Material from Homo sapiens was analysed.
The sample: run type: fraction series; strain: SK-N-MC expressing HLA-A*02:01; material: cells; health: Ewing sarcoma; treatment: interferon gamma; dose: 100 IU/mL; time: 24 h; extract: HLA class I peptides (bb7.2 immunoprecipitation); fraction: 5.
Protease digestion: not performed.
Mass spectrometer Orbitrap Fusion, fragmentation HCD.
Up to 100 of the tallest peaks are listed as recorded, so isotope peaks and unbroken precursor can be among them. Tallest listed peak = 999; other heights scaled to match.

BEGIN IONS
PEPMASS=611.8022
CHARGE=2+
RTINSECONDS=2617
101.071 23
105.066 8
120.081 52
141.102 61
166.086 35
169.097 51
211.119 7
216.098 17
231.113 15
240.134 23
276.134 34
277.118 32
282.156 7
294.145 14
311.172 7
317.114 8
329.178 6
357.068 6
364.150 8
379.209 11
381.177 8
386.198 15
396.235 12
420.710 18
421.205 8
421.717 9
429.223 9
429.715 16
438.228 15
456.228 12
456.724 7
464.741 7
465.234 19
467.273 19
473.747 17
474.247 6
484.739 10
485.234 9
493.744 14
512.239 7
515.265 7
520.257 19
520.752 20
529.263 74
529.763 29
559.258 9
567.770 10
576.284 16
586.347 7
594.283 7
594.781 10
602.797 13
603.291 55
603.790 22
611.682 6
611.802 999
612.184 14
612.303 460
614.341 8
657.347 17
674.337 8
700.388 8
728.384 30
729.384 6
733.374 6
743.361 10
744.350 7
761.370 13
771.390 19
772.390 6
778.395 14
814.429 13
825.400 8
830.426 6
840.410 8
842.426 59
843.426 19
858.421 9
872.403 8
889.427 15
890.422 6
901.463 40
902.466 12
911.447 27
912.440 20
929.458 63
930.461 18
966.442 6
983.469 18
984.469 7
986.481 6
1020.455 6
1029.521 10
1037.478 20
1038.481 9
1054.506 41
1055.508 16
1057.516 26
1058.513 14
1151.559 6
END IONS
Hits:
  APAARFNNSQF - 99%
Modified residues: none; Chemical formula: C54H79N17O16; Theoretical neutral mass: 1221.5891 Da; Error: +0.6 ppm; Matched intensity: 86%; Cleavages seen: 10 of 10; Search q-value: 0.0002; From protein: Cbp/p300-interacting transactivator 2 (CITED2, Q99967); Measured neutral mass: 1221.590 Da; Residues whose order the peaks leave open: none
Assignments:
101.07 → immonium Q
120.08 → immonium F
141.10 → a2
166.09 → y1
169.10 → b2
216.10 → internal SQ
240.13 → b3
276.13 → y2-H2O
277.12 → y2-NH3
294.15 → y2
311.17 → b4
364.15 → y3-NH3
381.18 → y3
396.24 → internal PAAR
456.23 → b9-H2O++
456.72 → y7++
465.23 → b9++
467.27 → b5
520.26 → b10-H2O++
520.75 → b10-NH3++
529.26 → b10++
529.76 → b10++ M+1
567.77 → y10-NH3++
576.28 → y10++
586.35 → a6
602.80 → precursor-H2O++
603.29 → precursor-NH3++
603.79 → precursor-NH3++ M+1
611.80 → precursor++
612.30 → precursor++ M+1
614.34 → b6
657.35 → internal PAARFN
700.39 → a7
728.38 → b7
729.38 → b7 M+1
814.43 → a8
825.40 → b8-NH3
842.43 → b8
843.43 → b8 M+1
901.46 → a9
902.47 → a9 M+1
911.45 → b9-H2O
929.46 → b9
930.46 → b9 M+1
966.44 → y8-NH3
983.47 → y8
984.47 → y8 M+1
1029.52 → a10
1037.48 → y9-NH3
1038.48 → y9-NH3 M+1
1054.51 → y9
1055.51 → y9 M+1
1057.52 → b10
1058.51 → b10 M+1
1151.56 → y10